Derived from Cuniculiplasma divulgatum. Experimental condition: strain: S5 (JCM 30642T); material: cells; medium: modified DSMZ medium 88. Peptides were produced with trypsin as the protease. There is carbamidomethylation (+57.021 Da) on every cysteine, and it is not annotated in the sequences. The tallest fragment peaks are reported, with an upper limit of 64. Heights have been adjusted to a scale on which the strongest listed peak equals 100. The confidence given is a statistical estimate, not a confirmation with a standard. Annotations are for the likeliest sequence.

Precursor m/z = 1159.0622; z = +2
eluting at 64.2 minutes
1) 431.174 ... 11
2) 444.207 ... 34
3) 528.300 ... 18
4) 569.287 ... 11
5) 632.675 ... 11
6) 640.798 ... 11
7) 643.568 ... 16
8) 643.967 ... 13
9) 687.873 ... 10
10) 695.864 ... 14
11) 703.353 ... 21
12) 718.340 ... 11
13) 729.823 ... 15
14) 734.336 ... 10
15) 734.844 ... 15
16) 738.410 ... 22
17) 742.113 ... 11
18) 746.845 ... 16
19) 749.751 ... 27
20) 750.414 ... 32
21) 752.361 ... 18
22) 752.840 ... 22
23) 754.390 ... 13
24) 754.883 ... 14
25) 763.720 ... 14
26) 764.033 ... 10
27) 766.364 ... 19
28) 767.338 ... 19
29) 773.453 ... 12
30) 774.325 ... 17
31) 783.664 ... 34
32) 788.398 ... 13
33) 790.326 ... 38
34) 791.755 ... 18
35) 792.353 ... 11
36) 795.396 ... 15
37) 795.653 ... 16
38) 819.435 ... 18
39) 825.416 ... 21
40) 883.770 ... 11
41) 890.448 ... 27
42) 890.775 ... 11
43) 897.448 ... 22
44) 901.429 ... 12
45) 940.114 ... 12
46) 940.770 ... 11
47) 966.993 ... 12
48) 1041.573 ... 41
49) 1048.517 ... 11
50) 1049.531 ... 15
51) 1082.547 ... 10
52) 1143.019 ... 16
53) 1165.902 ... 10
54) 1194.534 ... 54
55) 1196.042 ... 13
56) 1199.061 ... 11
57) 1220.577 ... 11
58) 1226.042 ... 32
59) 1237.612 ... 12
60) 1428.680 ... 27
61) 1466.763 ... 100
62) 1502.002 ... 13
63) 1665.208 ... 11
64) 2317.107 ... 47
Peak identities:
ion	m/z
y9	897.448
b9	890.448
parent	2317.107
Candidate sequences:
1. GGLDSAIYITTAQEYDGSLSGAK | weak
Neutral mass: 2316.110 Da